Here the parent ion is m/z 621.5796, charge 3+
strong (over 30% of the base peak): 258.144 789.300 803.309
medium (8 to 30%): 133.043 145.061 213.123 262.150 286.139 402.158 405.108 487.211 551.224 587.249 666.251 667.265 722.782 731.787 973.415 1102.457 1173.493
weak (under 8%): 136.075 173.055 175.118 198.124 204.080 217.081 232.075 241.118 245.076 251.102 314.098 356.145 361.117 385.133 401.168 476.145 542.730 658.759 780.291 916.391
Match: [+57.0215]-DLDEC[+57.0215]AEGLHDC[+57.0215]ESR, probability 80%; else D[+57.0215]LDEC[+57.0215]AEGLHDC[+57.0215]ESR, probability 10%
These differ only in where the modification sits.
Protein match: Fibrillin-2 (FBN2, P35556) | Organism: Homo sapiens
Ions assigned (first sequence): y1 +R (175.118), y2 +S (262.150), y4 +C[+57.0215]E (551.224), y5 +D (666.251), y6 +H (803.309), y6^2 (402.158), y7 +L (916.391), y8 +G (973.415), y8^2 (487.211), y9 +E (1102.457), y10 +A (1173.493), y10^2 (587.249), y11^2 +C[+57.0215] (667.265), y12^2 +E (731.787), y13^2 +D (789.300), b1 +[+57.0215]-D (173.055), b2 +L (286.139), b3 +D (401.168), y9-H2O^2 (542.730), y12-H2O^2 (722.782), y13-H2O^2 (780.291), a1 (145.061), a2 (258.144), internal C[+57.0215]A-CO (204.080), internal ES (217.081), internal C[+57.0215]A (232.075), internal DE (245.076), internal EC[+57.0215]A (361.117), internal DEC[+57.0215] (405.108), internal DEC[+57.0215]A (476.145), Imm-C(cam) (133.043)

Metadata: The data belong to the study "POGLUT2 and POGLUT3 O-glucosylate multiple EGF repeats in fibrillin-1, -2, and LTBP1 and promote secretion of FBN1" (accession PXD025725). Sample source (organism): Homo sapiens. Sample details: strain: HEK293T; material: recombinant protein purified from conditioned medium; genotype: wild type; protein: FBN2 C-terminal fragment. The peptides result from digestion with trypsin. Precursors were fragmented using HCD; instrument: Q Exactive.